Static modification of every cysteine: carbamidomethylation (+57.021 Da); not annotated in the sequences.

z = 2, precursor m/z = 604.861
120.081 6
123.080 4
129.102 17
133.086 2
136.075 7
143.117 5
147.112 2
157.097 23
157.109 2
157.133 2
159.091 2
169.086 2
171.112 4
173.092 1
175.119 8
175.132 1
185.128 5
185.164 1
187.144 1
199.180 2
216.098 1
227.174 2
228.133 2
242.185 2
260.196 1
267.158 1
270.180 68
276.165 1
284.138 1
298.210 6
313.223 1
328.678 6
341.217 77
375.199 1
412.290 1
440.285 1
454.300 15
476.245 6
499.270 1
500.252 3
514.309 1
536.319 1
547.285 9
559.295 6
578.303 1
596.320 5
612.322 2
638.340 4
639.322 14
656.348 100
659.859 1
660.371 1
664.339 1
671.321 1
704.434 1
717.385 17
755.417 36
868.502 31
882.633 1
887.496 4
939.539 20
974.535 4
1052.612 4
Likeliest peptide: (+43.01)-ILALVPPWTR
P(correct): 99%
Lower-ranked matches: none found
Elemental formula: C58H93N15O13; Explained intensity: 81%; Protein match: Elongator complex protein 3 (ELP3, Q9H9T3); Position in protein: 352-361; Protein's organism: Homo sapiens; Residues whose order the peaks leave open: P7-W8
What each peak is:
a1 129.102
b1 157.097
y1-H2O 157.109
int. LA-CO 157.133
imm(W) 159.091
y1 175.119
int. LA 185.128
a2 242.185
b2 270.180
y2 276.165
int. PW 284.138
int. LAL 298.210
a3 313.223
y5^2+ 328.678
b3 341.217
b4 454.300
y4 559.295
y5-H2O 638.340
y5-NH3 639.322
y5 656.348
y6 755.417
y7 868.502
y8 939.539
y9 1052.612

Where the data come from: The sample material stems from Homo sapiens. Protein cleavage by trypsin. The method of fragmentation was HCD.